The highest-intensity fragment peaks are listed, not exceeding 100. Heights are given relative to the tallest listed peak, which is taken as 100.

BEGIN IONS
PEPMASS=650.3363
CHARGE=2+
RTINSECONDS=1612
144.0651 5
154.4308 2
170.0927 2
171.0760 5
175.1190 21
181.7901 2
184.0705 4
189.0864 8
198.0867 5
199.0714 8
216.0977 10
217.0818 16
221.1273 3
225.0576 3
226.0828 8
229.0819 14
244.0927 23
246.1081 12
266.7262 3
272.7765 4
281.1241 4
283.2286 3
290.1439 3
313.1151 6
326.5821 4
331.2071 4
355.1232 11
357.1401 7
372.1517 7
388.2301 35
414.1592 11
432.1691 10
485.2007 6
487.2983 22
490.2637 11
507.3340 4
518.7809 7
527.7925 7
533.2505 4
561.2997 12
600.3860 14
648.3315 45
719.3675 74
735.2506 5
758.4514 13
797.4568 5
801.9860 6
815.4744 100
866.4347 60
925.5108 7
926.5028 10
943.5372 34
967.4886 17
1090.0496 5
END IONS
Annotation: y1 +R 175.1190, y3 +GV 331.2071, y4 +G 388.2301, y5 +V 487.2983, y6 +I 600.3860, y8 +GT 758.4514, y9 +G 815.4744, y10 +Q 943.5372, b2 +[Acetyl]-AD 229.0819, b3 +Q 357.1401, b4 +Q 485.2007, y9-H2O 797.4568, y10-NH3 926.5028, int. GGT-H2O 198.0867, int. GGT 216.0977, int. DQ 244.0927, int. DQQ 372.1517
Candidate: [Acetyl]-ADQQGGTIVGGVR (confidence 0.99)
PTMs: acetylation on the N-terminus; Mass error: +0.1 ppm; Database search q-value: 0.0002; From protein: Cysteine proteinase inhibitor (C24_LOCUS21903, A0A5S9Y3G5); Organism: Arabidopsis thaliana; Measured neutral mass: 1298.658 Da; Order not shown by the fragments: A1-D2, G6-T7, G11-V12
Probable co-eluting peptide: DTNTFASASLDR, 2+, precursor 649.30. Ions: b2 217.0818, y2 290.1439, b4 432.1691, y4 490.2637, y5 561.2997, y6 648.3315, y7 719.3675, y8 866.4347, y9 967.4886

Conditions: Organism of origin: Arabidopsis thaliana. Recorded for this sample: strain: PSB-D; material: cell suspension culture. Proteins were subjected to digestion with trypsin. The mass spectrometer used for acquisition was Q Exactive.